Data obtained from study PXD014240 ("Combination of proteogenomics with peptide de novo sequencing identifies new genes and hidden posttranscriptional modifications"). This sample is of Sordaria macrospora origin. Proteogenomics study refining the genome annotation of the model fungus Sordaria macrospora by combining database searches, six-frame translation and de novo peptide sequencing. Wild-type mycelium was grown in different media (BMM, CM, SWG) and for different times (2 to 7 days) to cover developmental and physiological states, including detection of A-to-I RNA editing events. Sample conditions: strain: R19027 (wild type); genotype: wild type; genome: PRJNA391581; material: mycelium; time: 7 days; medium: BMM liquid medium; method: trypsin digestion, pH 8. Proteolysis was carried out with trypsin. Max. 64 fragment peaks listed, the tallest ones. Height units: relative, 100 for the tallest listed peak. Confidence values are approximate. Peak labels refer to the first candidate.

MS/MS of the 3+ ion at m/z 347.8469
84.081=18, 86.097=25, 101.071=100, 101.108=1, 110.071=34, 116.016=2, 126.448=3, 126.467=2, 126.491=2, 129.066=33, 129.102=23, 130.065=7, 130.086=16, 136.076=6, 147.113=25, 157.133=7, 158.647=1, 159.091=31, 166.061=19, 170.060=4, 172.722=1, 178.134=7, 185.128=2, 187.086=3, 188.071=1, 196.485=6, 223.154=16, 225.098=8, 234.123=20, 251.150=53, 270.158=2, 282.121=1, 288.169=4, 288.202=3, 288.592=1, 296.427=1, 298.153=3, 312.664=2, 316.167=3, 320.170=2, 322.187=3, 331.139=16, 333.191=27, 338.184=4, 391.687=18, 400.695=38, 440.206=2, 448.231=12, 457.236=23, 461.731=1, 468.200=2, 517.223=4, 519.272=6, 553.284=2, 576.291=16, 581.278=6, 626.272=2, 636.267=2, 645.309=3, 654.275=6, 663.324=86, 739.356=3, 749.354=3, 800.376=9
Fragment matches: 147.113: y(1), 333.191: y(2), 519.272: y(3), 576.291: y(4), 663.324: y(5), 800.376: y(6), 400.695: y(6)++, 457.236: y(7)++, 129.066: b(2), 129.102: y(1)-H2O, 130.086: y(1)-NH3, 316.167: y(2)-NH3, 645.309: y(5)-H2O, 391.687: y(6)-H2O++, 448.231: b(5)-H2O, 101.071: a(2), 157.133: int AL-CO, 185.128: int AL, 223.154: int LH-CO, 225.098: int HS, 251.150: int LH, 282.121: int HSG, 320.170: int LHS-H2O, 322.187: int ALH, 331.139: int SGW, 338.184: int LHS, 468.200: int HSGW, 84.081: imm(K-NH3), 86.097: imm(L/I), 101.108: imm(K), 110.071: imm(H), 159.091: imm(W)
Proposed peptides:
1. GALHSGWWK	confident
Calculated monoisotopic mass: 1040.5192 Da | Matched intensity: 84% | Bond coverage: 7 of 8